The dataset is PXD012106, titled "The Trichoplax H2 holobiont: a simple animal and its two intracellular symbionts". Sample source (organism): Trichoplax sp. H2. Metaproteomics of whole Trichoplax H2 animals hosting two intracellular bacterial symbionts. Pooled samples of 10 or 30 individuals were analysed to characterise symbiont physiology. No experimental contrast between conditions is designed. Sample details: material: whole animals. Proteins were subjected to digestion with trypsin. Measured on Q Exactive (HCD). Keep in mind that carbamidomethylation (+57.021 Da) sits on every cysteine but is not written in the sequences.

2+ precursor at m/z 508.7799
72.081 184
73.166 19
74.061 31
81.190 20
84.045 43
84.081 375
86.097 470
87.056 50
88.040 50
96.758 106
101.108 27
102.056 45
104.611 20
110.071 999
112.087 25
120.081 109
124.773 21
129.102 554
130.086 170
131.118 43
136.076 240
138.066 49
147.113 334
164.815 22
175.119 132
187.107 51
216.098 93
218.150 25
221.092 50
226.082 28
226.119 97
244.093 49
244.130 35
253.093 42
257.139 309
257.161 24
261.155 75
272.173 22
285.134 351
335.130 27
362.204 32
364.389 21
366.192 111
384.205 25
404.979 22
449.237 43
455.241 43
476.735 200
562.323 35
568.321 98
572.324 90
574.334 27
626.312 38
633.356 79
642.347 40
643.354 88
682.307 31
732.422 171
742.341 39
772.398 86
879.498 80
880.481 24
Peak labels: 110.07 (H immonium), 129.10 (y(1)-18), 86.10 (L/I immonium), 84.08 (K-17 immonium), 285.13 (b(2)), 147.11 (y(1)), 257.14 (a(2)), 72.08 (V immonium), 732.42 (y(7)), 130.09 (y(1)-17), 366.19 (b(3)-18), 120.08 (F immonium), 568.32 (b(5)), 216.10 (int TN), 879.50 (y(8)), 633.36 (y(6)), 261.16 (y(2)), 87.06 (N immonium), 455.24 (b(4)), 449.24 (y(4)), 244.13 (y(2)-17), 562.32 (y(5)), 362.20 (y(3)), 74.06 (T immonium), 101.11 (K immonium), 384.21 (b(3))
Proposed peptide: HFVALSTNK - 99%
PTMs: none
Monoisotopic mass: 1015.5451 Da
Mass error: +0.2 ppm
Matched intensity: 71%
Bonds covered: 8 of 8
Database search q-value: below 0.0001
From protein: Glucose-6-phosphate isomerase (TRIADDRAFT_19465, B3RJ35)
Residues the ladder does not order: none